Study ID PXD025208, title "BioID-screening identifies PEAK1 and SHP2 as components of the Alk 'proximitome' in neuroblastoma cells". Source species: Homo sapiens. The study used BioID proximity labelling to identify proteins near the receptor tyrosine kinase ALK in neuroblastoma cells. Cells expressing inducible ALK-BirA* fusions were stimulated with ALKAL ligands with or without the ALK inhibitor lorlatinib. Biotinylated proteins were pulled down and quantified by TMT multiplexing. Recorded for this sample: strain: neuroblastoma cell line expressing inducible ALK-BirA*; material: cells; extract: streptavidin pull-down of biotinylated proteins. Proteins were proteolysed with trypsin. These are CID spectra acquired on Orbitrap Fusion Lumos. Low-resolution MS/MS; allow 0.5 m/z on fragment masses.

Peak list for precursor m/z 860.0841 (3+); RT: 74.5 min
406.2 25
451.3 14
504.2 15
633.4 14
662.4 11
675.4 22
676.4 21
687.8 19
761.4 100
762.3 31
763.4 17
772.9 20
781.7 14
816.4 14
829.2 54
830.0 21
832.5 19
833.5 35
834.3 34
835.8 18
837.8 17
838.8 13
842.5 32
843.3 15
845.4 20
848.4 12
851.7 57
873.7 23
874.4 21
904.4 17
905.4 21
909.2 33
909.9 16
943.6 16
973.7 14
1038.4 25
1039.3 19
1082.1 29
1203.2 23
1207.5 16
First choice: [TMTpro]-TPATPDDDLDESLAAEESELR (0.90)
PTMs: a TMTpro tag on the N-terminus; Molecular formula: C101[13C]7H173N25[15N]2O45; Mass error: +1.9 ppm; Backbone bonds with an ion: 8 of 20; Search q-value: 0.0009; Observed mass: 2577.230 Da; Residues the ladder does not order: P2-T4, P5-S12, S18-R21
Assigned peaks:
406.2 25 b1+
451.3 14 none
504.2 15 y4+
633.4 14 y5+
662.4 11 none
675.4 22 b4+
676.4 21 none
687.8 19 none
761.4 100 none
762.3 31 none
763.4 17 none
772.9 20 none
781.7 14 b12++
816.4 14 y7-NH3+
829.2 54 b13-H2O++
830.0 21 none
832.5 19 none
833.5 35 y7+
834.3 34 none
835.8 18 none
837.8 17 none
838.8 13 none
842.5 32 none
843.3 15 none
845.4 20 none
848.4 12 none
851.7 57 none
873.7 23 b14++
874.4 21 none
904.4 17 y8+
905.4 21 none
909.2 33 b15++
909.9 16 none
943.6 16 y17-H2O++
973.7 14 b16++
1038.4 25 y19++ or b17++
1039.3 19 none
1082.1 29 none
1203.2 23 none
1207.5 16 none